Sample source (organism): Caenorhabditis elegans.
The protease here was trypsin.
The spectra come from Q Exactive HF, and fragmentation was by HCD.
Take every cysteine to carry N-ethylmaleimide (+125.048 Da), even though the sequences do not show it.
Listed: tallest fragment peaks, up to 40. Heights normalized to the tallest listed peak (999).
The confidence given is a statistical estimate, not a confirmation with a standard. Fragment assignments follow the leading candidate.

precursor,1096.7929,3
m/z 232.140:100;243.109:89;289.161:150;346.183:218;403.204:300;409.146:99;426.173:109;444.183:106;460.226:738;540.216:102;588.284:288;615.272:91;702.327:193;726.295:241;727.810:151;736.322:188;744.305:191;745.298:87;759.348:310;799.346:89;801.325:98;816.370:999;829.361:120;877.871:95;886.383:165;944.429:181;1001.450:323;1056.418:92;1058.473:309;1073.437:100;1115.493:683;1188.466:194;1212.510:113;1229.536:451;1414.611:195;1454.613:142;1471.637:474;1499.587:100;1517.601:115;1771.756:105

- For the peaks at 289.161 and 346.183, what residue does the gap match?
  With a residue mass of 57.021, glycine (G) matches the gap of 57.022.

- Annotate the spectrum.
  816.370 (y10), 460.226 (y6), 1115.493 (y14), 1471.637 (y18), 1229.536 (y15), 1001.450 (y12), 759.348 (y9), 1058.473 (y13), 403.204 (y5), 588.284 (y7), 726.295 (b9-H2O), 346.183 (y4), 1414.611 (y17), 1188.466 (b14), 702.327 (y8), 744.305 (b9), 736.322 (y18++), 944.429 (y11), 886.383 (y21++), 727.810 (y18-NH3++), 289.161 (y3), 1454.613 (y18-NH3), 829.361 (y19++), 1517.601 (b18), 1212.510 (y15-NH3), 426.173 (b6-H2O), 444.183 (b6), 1771.756 (y21), 540.216 (b8-H2O), 232.140 (y2), 1499.587 (b18-H2O), 1073.437 (b13), 801.325 (b10), 877.871 (y21-NH3++), 1056.418 (b13-NH3), 615.272 (y15++), 799.346 (y10-NH3), 243.109 (int(QN))

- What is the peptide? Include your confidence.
  GGSGGQGGWGGSQDGGSQGGWGGQNGGGQGGNQGGGGGR, 0.99

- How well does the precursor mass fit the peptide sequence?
  Theory gives m/z 1096.7892; the error is then +3.4 ppm.